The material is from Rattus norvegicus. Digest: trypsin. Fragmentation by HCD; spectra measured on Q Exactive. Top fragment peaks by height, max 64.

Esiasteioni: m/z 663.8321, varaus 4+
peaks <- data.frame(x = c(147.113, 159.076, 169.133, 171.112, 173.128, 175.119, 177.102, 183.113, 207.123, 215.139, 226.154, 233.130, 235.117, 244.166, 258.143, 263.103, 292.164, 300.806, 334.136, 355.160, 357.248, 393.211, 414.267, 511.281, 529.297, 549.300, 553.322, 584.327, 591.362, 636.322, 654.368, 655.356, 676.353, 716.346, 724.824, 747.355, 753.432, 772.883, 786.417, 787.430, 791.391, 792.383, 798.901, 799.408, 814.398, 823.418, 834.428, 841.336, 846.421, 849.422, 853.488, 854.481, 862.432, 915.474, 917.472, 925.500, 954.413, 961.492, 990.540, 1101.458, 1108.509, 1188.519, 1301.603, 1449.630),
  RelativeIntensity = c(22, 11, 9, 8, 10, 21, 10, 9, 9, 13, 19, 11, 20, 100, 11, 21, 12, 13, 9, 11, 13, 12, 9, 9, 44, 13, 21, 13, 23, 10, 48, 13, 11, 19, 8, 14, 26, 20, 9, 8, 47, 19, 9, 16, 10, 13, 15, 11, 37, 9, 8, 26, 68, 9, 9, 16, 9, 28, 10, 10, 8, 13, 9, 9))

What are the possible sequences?
1. KETAVFDAVM(+15.99)IC(+57.02)SGHHVYPHLPK, probability 99%

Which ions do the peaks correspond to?
y1	147.11
int. AV	171.11
int. PH-28	207.12
y2-18	226.15
int. PH	235.12
y2	244.17
b2	258.14
int. FD	263.10
int. FDA	334.14
y3	357.25
b5-18	511.28
b5	529.30
y5	591.36
b6	676.35
y12^2	716.35
y13^2	772.88
b7	791.39
a8	834.43
y14^2	846.42
y7	853.49
b8	862.43
b9	961.49
y8	990.54